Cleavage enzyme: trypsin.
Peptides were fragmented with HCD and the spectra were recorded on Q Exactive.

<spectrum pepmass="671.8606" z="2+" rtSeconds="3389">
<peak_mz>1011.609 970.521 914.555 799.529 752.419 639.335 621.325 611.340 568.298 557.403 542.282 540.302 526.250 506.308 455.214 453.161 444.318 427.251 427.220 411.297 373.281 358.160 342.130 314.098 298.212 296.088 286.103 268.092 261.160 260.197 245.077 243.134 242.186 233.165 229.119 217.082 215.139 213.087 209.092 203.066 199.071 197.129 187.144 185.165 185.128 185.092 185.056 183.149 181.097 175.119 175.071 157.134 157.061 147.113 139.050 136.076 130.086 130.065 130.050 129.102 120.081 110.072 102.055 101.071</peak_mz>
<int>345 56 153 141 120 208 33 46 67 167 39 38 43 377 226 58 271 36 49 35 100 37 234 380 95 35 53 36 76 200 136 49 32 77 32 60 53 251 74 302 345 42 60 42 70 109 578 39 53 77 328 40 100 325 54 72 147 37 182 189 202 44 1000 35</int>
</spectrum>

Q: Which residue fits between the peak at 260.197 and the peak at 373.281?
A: The gap equals 113.084 and corresponds to leucine or isoleucine (L/I), which has a residue mass of 113.084.

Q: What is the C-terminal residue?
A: The residue is lysine (K).

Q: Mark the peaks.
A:
y1 +K	147.113
y2 +L	260.197
y3 +L	373.281
y4 +A	444.318
y5 +I	557.403
y7 +EL	799.529
y8 +D	914.555
y9 +P	1011.609
y9^2	506.308
b2 +DS	203.066
y1-H2O	129.102
y1-NH3	130.086
y2-H2O	242.186
b2-H2O	185.056
b3-H2O	314.098
a2	175.071
internal IA-CO	157.134
internal PD-CO	185.092
internal IA	185.128
internal SE-H2O	199.071
internal PD	213.087
internal EL-CO	215.139
internal SE	217.082
internal EL	243.134
internal DE	245.077
internal LIA	298.212
internal EPD	342.130
internal DEL	358.160
internal LIAL	411.297
internal PDEL	455.214
internal PDELI	568.298
internal PDELIA	639.335
immonium E	102.055

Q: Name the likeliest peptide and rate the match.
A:
* DSEPDELIALLK (99%)

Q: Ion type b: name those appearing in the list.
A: b2.

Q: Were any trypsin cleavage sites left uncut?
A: Count: 0.